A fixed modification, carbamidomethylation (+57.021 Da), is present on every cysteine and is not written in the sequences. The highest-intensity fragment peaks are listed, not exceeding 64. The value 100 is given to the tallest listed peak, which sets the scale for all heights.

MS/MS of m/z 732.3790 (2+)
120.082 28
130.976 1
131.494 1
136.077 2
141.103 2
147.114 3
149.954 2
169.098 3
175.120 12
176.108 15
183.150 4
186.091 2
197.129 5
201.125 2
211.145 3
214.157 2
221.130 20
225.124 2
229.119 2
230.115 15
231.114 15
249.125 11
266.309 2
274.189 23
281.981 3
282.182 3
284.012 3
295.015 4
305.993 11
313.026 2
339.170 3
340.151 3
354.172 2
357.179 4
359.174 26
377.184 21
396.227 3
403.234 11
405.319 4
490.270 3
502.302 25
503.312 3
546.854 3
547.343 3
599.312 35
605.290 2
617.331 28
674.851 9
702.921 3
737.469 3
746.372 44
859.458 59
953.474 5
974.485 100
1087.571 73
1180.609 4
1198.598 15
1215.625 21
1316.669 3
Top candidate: FTQLDLEDVQ(+0.98)VR
Match probability: 0.99
Other contenders: none close
PTMs: deamidation on Q10
Chemical formula: C64H102N16O23
Precursor error: +8.9 ppm
Intensity explained: 78%
Cleavages seen: 11 of 11
Order not shown by the fragments: none
Identified fragments:
- 120.082: imm. F
- 175.120: y1
- 201.125: LD-CO internal
- 221.130: a2
- 229.119: LD internal
- 230.115: TQ internal
- 231.114: b2-H2O
- 249.125: b2
- 274.189: y2
- 357.179: QLD internal
- 359.174: b3-H2O
- 377.184: b3
- 403.234: y3
- 490.270: b4
- 502.302: y4
- 617.331: y5
- 746.372: y6
- 859.458: y7
- 974.485: y8
- 1087.571: y9
- 1198.598: y10-NH3
- 1215.625: y10
- 1316.669: y11

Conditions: Sample organism: Homo sapiens. The protease here was trypsin. MS/MS fragmentation: HCD.